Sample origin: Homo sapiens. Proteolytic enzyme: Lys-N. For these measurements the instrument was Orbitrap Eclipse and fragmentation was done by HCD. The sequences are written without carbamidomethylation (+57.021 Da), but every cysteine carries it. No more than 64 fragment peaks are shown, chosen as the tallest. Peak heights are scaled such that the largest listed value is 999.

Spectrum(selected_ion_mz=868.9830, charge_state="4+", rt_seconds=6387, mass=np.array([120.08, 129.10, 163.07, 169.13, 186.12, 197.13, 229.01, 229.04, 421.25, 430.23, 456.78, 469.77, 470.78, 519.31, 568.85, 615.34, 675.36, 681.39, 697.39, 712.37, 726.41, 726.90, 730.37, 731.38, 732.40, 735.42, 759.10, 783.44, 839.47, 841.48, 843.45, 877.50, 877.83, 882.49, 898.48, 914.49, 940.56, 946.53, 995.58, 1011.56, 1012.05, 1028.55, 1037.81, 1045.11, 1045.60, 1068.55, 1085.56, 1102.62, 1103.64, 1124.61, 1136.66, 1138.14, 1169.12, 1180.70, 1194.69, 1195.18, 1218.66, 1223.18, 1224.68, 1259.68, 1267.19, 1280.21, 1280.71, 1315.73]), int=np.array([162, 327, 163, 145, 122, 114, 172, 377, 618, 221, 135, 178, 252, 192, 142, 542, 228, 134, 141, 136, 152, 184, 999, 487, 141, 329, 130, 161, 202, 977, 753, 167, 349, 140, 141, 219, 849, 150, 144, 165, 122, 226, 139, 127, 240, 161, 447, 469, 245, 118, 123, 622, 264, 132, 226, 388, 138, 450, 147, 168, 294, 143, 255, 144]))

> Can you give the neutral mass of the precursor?
First m/z − 1.00728, then × 4: 3471.903 Da.

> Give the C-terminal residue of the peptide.
Serine, written S.

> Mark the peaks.
mz,ion
163.07,y2 +GS
430.23,y5 +GPI
615.34,y7 +GK
730.37,y8 +D
843.45,y9 +I
914.49,y10 +A
1028.55,y11 +N
1085.56,y12 +G
898.48,y19^2+
1011.56,y21^2+ +LL
1169.12,y24^2+ +GEE
1218.66,y25^2+ +V
1267.19,y26^2+ +P
841.48,b8
421.25,b8^2+
940.56,b9 +V
470.78,b9^2+
519.31,b10^2+ +P
1136.66,b11 +V
568.85,b11^2+
726.41,b14^2+ +GEE
839.47,b16^2+ +LL
995.58,b19^2+ +GRV
1045.11,b20^2+ +V
1102.62,b21^2+ +D
735.42,b21^3+
1138.14,b22^2+ +A
759.10,b22^3+
1194.69,b23^2+ +L
1223.18,b24^2+ +G
1280.21,b25^2+ +N
1315.73,b26^2+ +A
877.50,b26^3+
712.37,y8-H2O
1068.55,y12-NH3
946.53,y20-NH3^2+
169.13,int(VP-CO)
186.12,int(GK)
197.13,int(VP)
1045.60,b20^2+ M+1
1280.71,b25^2+ M+1

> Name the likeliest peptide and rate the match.
KRTGAIVDVPVGEELLGRVVDALGNAIDGKGPIGS
Estimated probability: 0.99

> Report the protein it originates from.
ATP synthase F(1) complex subunit alpha, mitochondrial (ATP5F1A, P25705), residues 132 to 166.